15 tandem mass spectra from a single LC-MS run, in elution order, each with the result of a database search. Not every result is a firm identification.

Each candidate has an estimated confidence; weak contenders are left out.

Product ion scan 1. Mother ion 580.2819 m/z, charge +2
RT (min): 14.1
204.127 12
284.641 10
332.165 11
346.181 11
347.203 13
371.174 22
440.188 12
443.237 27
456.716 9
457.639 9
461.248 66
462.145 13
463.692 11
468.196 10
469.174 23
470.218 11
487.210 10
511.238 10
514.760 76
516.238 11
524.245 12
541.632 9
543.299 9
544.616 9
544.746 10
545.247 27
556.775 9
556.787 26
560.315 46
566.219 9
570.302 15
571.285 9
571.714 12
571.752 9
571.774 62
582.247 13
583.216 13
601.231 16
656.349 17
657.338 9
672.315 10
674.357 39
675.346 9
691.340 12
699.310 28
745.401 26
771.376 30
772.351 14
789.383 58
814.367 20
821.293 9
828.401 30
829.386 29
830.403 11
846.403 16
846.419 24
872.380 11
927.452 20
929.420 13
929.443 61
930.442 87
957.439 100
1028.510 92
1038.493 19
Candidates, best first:
#1 MVT[Dehydrated]GDNVNTAR, 0.55
#2 MVTGD[Dehydrated]NVNTAR, 0.35
#3 none of these, 0.10
Assigned peaks for the leading candidate:
347.203 y3
371.174 b4
443.237 y4-H2O
456.716 y9-NH3++
461.248 y4
514.760 y10++
560.315 y5
583.216 b6-NH3
656.349 y6-H2O
674.357 y6
699.310 b7
771.376 y7-H2O
772.351 y7-NH3
789.383 y7
828.401 y8-H2O
829.386 y8-NH3
846.403 y8
929.443 y9
1028.510 y10

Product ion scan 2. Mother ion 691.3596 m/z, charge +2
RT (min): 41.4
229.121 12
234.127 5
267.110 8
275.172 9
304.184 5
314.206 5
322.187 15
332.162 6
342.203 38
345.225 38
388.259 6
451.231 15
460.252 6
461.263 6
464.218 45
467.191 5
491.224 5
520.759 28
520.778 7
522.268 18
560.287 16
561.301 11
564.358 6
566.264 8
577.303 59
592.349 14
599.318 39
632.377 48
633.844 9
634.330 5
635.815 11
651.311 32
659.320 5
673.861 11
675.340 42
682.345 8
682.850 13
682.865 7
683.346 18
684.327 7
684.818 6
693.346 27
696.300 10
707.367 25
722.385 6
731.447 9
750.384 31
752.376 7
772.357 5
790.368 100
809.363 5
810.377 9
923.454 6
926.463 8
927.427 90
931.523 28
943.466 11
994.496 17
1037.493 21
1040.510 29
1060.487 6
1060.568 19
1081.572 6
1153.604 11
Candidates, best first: not identified

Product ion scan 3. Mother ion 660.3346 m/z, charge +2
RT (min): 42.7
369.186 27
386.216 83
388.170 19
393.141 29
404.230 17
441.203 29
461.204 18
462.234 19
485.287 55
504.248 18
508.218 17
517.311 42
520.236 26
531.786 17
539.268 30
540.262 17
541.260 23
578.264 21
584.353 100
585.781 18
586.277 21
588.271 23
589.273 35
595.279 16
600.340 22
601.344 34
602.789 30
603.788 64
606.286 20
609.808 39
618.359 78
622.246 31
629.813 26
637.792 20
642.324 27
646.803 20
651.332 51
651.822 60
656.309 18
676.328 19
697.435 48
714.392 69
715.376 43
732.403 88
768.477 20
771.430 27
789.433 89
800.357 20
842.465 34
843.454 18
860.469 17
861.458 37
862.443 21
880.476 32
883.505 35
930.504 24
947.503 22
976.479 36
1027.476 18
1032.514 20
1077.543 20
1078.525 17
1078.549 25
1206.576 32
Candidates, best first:
#1 LETDFNT[Dehydrated]LQTR, 0.40
#2 LETD[Dehydrated]FNTLQTR, 0.25
#3 none of these, 0.35
Assigned peaks for the leading candidate:
386.216 y3-H2O
404.230 y3
441.203 b4-H2O
517.311 y4
539.268 y9++
588.271 b5-H2O
595.279 y10-NH3++
600.340 y5
603.788 y10++
606.286 b5
651.332 parent-H2O++
651.822 parent-NH3++
714.392 y6
843.454 y7-H2O
861.458 y7
976.479 y8
1027.476 b9-NH3
1077.543 y9
1078.549 y9 isotope
1206.576 y10

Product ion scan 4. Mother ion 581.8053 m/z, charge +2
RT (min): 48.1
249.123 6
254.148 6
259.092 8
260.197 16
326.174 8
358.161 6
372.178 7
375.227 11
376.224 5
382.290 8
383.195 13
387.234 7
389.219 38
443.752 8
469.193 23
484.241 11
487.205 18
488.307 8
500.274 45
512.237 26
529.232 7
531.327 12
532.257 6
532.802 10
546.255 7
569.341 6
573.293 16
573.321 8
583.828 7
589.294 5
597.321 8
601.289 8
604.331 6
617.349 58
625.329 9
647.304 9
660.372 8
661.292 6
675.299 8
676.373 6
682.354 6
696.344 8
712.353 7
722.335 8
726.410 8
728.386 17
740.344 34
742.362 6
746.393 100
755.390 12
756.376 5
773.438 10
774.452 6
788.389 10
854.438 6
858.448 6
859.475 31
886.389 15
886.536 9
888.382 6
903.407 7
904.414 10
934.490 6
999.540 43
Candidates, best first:
#1 YGT[Dehydrated]IEEIDLK, 0.90
Error: +3.7 ppm
Assigned peaks:
254.148 int(GT[Dehydrated]I)
259.092 int(EE)
260.197 y2
358.161 int(EID)
372.178 int(IEE)
375.227 y3
383.195 int(GT[Dehydrated]IE)
487.205 int(EEID)
488.307 y4
500.274 y9++
546.255 b5
573.293 parent-NH3++
617.349 y5
647.304 a6
675.299 b6
728.386 y6-H2O
746.393 y6
788.389 b7
859.475 y7
903.407 b8
999.540 y9

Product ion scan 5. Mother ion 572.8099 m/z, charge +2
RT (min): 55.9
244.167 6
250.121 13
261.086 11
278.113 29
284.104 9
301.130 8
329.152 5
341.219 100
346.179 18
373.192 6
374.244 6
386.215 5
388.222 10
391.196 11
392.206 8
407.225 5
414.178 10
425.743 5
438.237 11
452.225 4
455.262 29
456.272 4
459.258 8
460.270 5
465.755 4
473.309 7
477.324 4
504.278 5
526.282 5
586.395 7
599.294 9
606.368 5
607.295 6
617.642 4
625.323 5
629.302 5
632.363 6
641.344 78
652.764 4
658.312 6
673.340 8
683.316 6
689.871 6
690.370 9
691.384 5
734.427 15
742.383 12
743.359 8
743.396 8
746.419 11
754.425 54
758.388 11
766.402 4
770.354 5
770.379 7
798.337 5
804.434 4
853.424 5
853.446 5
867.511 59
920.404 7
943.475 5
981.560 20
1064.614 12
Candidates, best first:
#1 YNLLWNPPK, 0.99
Error: -2.1 ppm; Cleavage: one end was not made by the enzyme
Assigned peaks:
244.167 y2
250.121 a2
261.086 b2-NH3
278.113 b2
301.130 int(WN)
341.219 y3
373.192 b3-H2O
391.196 b3
425.743 y7-NH3++
438.237 y4-NH3
455.262 y4
504.278 b4
641.344 y5
673.340 b5-NH3
690.370 b5
754.425 y6
867.511 y7
981.560 y8

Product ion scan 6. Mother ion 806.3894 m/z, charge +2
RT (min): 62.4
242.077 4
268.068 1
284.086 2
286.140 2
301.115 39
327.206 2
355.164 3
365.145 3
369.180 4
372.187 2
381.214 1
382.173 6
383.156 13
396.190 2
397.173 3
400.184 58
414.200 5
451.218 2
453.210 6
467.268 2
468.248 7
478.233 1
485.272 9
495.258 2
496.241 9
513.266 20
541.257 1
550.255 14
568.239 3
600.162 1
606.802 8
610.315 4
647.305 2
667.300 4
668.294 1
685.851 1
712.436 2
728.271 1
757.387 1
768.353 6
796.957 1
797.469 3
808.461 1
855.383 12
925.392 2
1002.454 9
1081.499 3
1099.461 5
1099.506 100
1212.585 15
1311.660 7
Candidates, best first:
#1 NGEVIPFSTVDYDR, 0.75
#2 none of these, 0.25
Assigned peaks:
284.086 b3-NH3
286.140 int(GEV)
301.115 b3
372.187 a4
382.173 b4-H2O
383.156 b4-NH3
400.184 b4
453.210 y3
485.272 a5
495.258 b5-H2O
496.241 b5-NH3
513.266 b5
541.257 y9-H2O++
550.255 y9++
568.239 y4
606.802 y10++
610.315 b6
647.305 int(PFSTVD)
667.300 y5
757.387 b7
768.353 y6
855.383 y7
1002.454 y8
1081.499 y9-H2O
1099.506 y9
1212.585 y10
1311.660 y11

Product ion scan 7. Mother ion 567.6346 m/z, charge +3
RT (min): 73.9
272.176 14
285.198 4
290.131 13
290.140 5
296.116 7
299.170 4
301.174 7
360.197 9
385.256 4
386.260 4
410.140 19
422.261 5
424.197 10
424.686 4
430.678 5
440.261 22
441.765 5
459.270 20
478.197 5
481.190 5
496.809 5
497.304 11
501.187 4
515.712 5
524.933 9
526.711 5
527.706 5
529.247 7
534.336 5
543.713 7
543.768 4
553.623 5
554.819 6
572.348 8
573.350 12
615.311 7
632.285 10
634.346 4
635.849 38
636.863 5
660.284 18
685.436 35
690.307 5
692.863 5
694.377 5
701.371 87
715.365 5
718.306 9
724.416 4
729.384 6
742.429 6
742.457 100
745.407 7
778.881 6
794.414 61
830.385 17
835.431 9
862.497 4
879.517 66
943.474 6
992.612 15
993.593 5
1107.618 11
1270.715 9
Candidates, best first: no confident match

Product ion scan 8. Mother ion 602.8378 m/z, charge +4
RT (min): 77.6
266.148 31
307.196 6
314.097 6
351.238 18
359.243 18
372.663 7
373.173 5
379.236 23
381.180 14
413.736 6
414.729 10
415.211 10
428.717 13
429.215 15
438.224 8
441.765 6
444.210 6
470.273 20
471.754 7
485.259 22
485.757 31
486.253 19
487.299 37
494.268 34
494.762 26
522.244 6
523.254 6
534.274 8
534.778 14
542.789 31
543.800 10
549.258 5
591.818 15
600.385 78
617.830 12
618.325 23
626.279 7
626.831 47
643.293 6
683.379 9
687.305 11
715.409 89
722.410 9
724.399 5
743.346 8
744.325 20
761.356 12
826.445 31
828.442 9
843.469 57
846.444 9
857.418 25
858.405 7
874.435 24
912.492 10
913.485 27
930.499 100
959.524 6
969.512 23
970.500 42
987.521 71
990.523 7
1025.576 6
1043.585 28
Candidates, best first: none found

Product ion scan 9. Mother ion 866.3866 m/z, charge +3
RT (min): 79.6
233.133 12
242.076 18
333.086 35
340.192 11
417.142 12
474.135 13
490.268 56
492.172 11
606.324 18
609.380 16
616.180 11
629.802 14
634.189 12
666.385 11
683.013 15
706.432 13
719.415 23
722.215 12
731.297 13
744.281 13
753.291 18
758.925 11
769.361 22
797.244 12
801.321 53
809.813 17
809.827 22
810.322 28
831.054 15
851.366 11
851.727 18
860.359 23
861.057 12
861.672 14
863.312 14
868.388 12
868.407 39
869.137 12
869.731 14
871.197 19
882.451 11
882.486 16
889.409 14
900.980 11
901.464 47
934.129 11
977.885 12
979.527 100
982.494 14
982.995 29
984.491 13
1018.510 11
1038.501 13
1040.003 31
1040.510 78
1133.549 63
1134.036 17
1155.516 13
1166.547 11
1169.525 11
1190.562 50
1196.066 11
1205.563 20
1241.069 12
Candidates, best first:
#1 GC[Carbamidomethyl]DWDYC[Carbamidomethyl]NHPSLIPYLPNTFK, 0.99
Error: -5.2 ppm; Protein: Sodefrin repeats C (B3G3Z7); Cleavage: one end was not made by the enzyme
Assigned peaks:
333.086 b3
417.142 int(DWD)
490.268 y8++
606.324 y5
616.180 b5-H2O
634.189 b5
719.415 y6
744.281 b12-H2O++
753.291 b12++
797.244 b6
801.321 b13-NH3++
809.827 b13++
810.322 b13++ isotope
882.486 y7
979.527 y8
982.494 y16++
982.995 y16++ isotope
1040.003 y17++
1190.562 y19++

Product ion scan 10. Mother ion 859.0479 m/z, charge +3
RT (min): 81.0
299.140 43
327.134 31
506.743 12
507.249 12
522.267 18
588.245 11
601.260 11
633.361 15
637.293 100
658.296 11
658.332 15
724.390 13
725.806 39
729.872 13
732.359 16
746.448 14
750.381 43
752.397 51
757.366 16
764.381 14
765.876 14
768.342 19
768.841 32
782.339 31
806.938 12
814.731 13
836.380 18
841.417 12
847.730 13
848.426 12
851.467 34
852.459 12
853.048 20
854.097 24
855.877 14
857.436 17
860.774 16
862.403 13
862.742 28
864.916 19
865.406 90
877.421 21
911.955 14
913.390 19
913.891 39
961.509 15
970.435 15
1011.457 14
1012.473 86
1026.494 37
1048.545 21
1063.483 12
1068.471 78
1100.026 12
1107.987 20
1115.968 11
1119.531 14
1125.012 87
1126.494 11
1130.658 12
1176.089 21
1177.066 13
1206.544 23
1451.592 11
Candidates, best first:
#1 YYIDC[Carbamidomethyl]THPVEDGIFDLN[Deamidated]AFER, 0.90
Error: -6.0 ppm
Assigned peaks:
299.140 a2
327.134 b2
506.743 y8++
507.249 y8++ isotope
522.267 y4
637.293 y5
725.806 b12++
750.381 y6
782.339 b13++
853.048 parent-H2O+++
855.877 b14++
865.406 y7
913.390 b15++
913.891 b15++ isotope
1012.473 y8
1068.471 y18++
1125.012 y19++
1206.544 y20++

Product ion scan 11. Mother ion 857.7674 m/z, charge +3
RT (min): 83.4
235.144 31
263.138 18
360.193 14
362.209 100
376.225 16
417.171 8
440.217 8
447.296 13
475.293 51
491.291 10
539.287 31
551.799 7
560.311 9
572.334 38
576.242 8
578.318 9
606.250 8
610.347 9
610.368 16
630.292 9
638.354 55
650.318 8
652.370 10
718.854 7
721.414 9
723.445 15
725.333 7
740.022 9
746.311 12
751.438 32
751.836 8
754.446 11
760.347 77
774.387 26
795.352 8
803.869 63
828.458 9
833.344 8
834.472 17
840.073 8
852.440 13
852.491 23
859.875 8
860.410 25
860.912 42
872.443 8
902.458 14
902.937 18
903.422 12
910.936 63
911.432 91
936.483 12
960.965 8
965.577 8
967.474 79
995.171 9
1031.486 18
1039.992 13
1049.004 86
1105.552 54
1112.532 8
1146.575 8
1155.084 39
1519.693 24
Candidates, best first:
#1 YVVLYLTLSPYNNEQSDFLHR, 0.75
#2 none of these, 0.25
Assigned peaks:
235.144 a2
263.138 b2
362.209 b3
376.225 int(VLY)
447.296 a4
475.293 b4
491.291 int(LYLT)
572.334 y4
630.292 y10++
638.354 b5
723.445 a6
746.311 int(PYNNEQ)
751.438 b6
751.836 y12-NH3++
760.347 y12++
774.387 y6
795.352 y13-NH3++
803.869 y13++
834.472 b7-H2O
852.491 b7
860.410 y14++
860.912 y14++ isotope
902.458 y7
910.936 y15++
911.432 y15++ isotope
965.577 b8
967.474 y16++
1031.486 y8
1039.992 y17-H2O++
1049.004 y17++
1105.552 y18++
1146.575 y19-NH3++
1155.084 y19++
1519.693 y12

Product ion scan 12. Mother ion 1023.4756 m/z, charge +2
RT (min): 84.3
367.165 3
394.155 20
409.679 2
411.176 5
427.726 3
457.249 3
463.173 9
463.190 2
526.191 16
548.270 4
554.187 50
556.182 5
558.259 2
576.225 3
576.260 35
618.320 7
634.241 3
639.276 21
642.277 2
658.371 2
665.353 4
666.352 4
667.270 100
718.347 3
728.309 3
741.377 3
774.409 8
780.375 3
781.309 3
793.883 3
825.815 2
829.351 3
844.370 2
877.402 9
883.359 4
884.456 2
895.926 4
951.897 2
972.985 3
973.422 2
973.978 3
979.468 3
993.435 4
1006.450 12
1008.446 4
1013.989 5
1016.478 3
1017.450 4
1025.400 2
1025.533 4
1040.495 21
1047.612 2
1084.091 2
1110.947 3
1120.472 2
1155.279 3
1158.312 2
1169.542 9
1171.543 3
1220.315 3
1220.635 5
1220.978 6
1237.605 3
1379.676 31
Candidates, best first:
#1 C[Pyro-carbamidomethyl]IHC[Carbamidomethyl]IPIEPYDEEFLK, 0.40
#2 none of these, 0.60
Assigned peaks:
394.155 b3
526.191 a4
554.187 b4
634.241 int(PYDEE)
639.276 a5
665.353 y5
667.270 b5
780.375 y6
781.309 int(PYDEEF)
877.402 b7
1006.450 b8
1040.495 y8
1169.542 y9
1379.676 y11

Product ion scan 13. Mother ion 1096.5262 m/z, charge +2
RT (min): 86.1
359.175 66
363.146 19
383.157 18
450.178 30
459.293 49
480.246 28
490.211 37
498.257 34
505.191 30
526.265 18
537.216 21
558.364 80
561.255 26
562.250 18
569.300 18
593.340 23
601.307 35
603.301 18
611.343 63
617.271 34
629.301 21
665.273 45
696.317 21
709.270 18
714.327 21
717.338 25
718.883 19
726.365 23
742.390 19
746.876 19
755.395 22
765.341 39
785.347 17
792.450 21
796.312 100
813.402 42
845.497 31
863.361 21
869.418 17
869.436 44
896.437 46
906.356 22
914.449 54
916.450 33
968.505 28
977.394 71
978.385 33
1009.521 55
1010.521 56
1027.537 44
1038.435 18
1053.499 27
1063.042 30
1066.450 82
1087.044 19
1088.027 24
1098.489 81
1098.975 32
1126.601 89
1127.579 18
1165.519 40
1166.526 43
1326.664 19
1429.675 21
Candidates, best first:
#1 LSPEAIDSTIVGNVMQSSSDAA, 0.99
Error: +2.9 ppm; Cleavage: one end was not made by the enzyme
Assigned peaks:
359.175 int(VMQ)
363.146 y4
450.178 y5
480.246 b5-H2O
498.257 b5
537.216 y6
593.340 b6-H2O
611.343 b6
665.273 y7
726.365 b7
796.312 y8
813.402 b8
896.437 b9-H2O
914.449 b9
1009.521 b10-H2O
1010.521 b10-H2O isotope
1027.537 b10
1066.450 y11
1088.027 parent-NH3++
1126.601 b11
1165.519 y12
1166.526 y12 isotope

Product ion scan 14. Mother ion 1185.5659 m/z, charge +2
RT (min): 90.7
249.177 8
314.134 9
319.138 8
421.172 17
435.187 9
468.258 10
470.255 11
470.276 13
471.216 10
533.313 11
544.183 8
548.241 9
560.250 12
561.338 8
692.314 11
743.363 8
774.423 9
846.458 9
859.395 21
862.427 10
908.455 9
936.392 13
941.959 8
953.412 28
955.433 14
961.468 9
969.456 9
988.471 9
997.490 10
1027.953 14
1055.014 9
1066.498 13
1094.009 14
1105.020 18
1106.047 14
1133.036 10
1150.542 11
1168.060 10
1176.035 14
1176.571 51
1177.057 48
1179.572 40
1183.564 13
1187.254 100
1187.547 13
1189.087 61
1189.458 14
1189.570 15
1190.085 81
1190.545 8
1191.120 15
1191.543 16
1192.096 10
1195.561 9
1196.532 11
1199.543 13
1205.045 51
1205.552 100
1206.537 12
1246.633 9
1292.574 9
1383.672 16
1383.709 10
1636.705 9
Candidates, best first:
#1 LADQC[Carbamidomethyl]TGLQGFLIFHSFGGGTGS, 0.90
Error: +2.6 ppm; Cleavage: one end was not made by the enzyme
Assigned peaks:
319.138 int(FGGG)
435.187 y6
859.395 b8
953.412 y10
969.456 b9-H2O
988.471 b18-NH3++
1066.498 y11
1133.036 b22++
1176.571 parent-H2O++
1177.057 parent-NH3++
1179.572 y12
1191.543 b11
1383.672 y14

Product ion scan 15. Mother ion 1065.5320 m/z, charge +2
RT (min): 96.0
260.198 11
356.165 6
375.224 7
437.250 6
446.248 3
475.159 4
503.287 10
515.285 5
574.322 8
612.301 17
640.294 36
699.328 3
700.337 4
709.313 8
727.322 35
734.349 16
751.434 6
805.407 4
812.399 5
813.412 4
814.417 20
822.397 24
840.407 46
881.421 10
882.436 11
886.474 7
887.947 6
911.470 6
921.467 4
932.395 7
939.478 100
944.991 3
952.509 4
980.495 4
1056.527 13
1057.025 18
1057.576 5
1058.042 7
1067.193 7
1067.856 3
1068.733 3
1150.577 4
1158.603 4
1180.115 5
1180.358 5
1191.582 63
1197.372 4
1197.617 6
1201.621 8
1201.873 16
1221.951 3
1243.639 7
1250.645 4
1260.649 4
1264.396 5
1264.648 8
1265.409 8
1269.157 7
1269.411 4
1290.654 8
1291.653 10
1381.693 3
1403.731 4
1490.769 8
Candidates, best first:
#1 C[Pyro-carbamidomethyl]VLFHSLVPNVFC[Carbamidomethyl]AGADLK, 0.70
#2 none of these, 0.30
Assigned peaks:
260.198 y2
356.165 b3
375.224 y3
437.250 int(HSLV)
503.287 y5
574.322 y6
612.301 a5
640.294 b5
699.328 a6
709.313 b6-H2O
727.322 b6
734.349 y7
805.407 y15-H2O++
814.417 y15++
822.397 b7-H2O
840.407 b7
881.421 y8
887.947 y16++
921.467 b8-H2O
939.478 b8
980.495 y9
1056.527 parent-H2O++
1057.025 parent-NH3++
1150.577 b10
1191.582 y11
1290.654 y12
1291.653 y12 isotope
1403.731 y13
1490.769 y14

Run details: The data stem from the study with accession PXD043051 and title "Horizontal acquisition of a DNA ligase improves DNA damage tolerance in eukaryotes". The sample comes from Adineta vaga. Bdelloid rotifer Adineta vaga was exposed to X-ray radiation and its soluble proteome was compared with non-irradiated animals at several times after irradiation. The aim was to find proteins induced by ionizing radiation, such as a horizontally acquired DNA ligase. Experimental condition: material: whole animal soluble protein extract. Enzyme: trypsin. The mass spectrometer was timsTOF Pro.